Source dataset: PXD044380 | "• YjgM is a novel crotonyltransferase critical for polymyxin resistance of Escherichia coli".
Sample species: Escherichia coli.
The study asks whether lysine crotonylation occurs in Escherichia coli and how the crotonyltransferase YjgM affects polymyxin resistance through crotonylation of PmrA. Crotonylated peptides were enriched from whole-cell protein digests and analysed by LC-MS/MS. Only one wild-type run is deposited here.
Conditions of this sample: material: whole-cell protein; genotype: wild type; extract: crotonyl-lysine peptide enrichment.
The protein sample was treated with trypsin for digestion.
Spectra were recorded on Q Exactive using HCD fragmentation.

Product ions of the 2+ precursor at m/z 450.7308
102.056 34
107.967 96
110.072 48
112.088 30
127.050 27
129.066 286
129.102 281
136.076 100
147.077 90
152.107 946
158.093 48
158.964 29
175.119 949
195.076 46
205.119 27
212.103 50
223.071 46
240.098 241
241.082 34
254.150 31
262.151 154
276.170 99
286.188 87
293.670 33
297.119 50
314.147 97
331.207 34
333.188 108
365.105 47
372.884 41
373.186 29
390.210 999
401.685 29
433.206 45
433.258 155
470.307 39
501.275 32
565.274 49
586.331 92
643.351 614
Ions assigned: {"175.119": "y(1)+ +R", "262.151": "y(2)+ +S", "333.188": "y(3)+ +A", "390.210": "y(4)+ +G", "586.331": "y(5)+ +K(+68.03)", "293.670": "y(5)++", "643.351": "y(6)+ +G", "158.093": "y(1)-NH3+", "373.186": "y(4)-NH3+", "240.098": "b(2)-H2O+", "241.082": "b(2)-NH3+", "297.119": "b(3)-H2O+", "102.056": "a(1)+", "129.066": "int(GA)", "254.150": "int(GK(+68.03))", "112.088": "imm. R-NH3"}
Top hit: EQGK(+68.03)GASR 99%
Molecular formula: C36H61N13O14 | Calculated monoisotopic mass: 899.4461 Da | Precursor mass error: +1.1 ppm | Intensity explained: 59% | Cleavages seen: 6 of 7 | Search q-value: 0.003 | Source protein: Large ribosomal subunit protein bL25 (rplY, Q8XE69) | Residues whose order the peaks leave open: E1-Q2